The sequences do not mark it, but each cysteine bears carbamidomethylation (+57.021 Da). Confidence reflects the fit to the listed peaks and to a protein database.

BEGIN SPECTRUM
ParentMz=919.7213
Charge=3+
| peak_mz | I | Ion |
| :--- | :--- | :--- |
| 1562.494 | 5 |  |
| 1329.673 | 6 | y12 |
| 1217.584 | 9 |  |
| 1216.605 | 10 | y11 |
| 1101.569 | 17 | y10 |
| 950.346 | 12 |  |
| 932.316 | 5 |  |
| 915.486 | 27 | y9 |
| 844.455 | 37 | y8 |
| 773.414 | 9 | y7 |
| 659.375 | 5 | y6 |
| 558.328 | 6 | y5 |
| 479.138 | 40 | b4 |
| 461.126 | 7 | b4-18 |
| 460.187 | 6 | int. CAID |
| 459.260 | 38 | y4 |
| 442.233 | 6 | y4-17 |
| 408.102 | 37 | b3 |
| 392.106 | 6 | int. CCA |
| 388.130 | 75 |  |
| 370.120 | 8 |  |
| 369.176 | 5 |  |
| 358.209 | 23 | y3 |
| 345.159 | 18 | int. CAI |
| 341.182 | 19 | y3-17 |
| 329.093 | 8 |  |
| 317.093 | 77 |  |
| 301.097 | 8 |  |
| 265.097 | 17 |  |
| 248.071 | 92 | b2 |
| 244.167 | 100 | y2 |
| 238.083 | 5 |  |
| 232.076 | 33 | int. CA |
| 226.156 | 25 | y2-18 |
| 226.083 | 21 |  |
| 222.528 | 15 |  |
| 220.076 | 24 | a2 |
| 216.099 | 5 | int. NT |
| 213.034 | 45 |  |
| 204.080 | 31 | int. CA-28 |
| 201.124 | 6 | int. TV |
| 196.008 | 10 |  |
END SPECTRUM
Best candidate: SCCAIDYCCHTLDWAANTVTNPK (99%)
Formula: C114H173N33O39S4; Theoretical neutral mass: 2756.1451 Da; Mass error: -1.1 ppm; Share of listed intensity explained: 66%; Bonds covered: 14 of 22; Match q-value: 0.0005; Observed mass: 2756.142 Da

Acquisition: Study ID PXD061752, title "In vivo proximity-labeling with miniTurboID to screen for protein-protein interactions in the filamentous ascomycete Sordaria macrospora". The sample under study is from Sordaria macrospora. Recorded for this sample: material: mycelium, biotin affinity-enriched proteins; medium: Biomalt maize medium. The digesting enzyme was trypsin. MS/MS acquired on Q Exactive HF. Charge deconvolution was applied to those fragments whose charge was readable.